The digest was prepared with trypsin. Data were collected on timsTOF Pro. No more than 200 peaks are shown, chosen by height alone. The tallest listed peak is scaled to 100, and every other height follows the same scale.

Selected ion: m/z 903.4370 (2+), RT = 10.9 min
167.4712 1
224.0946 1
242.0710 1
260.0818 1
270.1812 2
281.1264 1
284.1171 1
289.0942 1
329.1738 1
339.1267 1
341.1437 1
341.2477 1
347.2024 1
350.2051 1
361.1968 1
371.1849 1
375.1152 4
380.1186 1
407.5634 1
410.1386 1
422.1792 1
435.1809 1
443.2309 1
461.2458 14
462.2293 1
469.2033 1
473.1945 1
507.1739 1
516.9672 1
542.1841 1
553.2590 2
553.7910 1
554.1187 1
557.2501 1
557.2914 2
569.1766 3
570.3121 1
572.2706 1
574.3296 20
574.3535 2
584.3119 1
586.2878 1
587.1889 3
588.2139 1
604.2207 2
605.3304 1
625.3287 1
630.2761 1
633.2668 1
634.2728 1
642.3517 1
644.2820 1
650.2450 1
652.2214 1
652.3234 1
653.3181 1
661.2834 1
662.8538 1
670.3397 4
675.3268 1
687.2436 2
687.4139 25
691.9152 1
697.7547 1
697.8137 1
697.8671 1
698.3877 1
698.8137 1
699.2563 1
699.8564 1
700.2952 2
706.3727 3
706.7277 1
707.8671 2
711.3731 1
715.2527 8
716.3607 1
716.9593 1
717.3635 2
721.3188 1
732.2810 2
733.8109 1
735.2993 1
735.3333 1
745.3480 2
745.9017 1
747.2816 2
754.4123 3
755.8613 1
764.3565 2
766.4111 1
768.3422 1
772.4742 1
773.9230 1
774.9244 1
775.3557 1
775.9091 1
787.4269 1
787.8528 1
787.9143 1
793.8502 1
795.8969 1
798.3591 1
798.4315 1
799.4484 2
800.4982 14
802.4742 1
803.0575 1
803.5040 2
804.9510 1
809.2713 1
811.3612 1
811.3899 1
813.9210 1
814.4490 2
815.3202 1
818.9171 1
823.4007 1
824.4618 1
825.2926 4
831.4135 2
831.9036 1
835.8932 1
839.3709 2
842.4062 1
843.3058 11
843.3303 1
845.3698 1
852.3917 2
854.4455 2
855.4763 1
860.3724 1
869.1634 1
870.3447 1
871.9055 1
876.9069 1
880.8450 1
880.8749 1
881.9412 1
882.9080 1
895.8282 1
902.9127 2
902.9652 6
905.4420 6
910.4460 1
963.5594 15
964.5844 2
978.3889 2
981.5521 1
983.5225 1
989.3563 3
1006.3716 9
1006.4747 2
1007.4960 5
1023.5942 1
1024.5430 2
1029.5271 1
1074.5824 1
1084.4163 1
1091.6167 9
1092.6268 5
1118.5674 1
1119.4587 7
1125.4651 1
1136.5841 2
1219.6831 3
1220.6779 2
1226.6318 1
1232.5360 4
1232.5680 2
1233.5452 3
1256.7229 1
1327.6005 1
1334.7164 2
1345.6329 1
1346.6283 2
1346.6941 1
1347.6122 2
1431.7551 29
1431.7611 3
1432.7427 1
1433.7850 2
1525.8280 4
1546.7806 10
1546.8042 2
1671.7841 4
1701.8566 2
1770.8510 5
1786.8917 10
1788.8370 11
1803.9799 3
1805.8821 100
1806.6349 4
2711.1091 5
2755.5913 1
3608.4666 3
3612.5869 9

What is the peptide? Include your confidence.
[Carbamidomethyl]-SDDPDQQYLILNTAR
Confidence: strong

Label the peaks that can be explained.
347.20 y3 | 461.25 y4 | 574.33 y5 | 687.41 y6 | 800.50 y7 | 963.56 y8 | 1091.62 y9 | 1219.68 y10 | 1334.72 y11 | 1431.76 y12 | 1546.78 y13 | 831.41 y14 2+ | 375.12 b3 | 587.19 b5 | 715.25 b6 | 843.31 b7 | 1006.37 b8 | 1119.46 b9 | 1232.54 b10 | 1345.63 b11 | 443.23 y4-H2O | 1074.58 y9-NH3 | 707.87 y12-NH3 2+ | 569.18 b5-H2O | 825.29 b7-H2O | 989.36 b8-NH3 | 1327.60 b11-H2O | 815.32 a7 | 341.14 PDQ internal | 469.20 PDQQ internal | 745.35 PDQQYL internal | 1092.63 y9 isotope | 1220.68 y10 isotope | 1233.55 b10 isotope

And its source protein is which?
Vacuolar protein sorting-associated protein 35 (Vps35, Q9EQH3), residues 500 to 514.

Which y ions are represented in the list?
y3, y4, y5, y6, y7, y8, y9, y10, y11, y12, y13 and y14.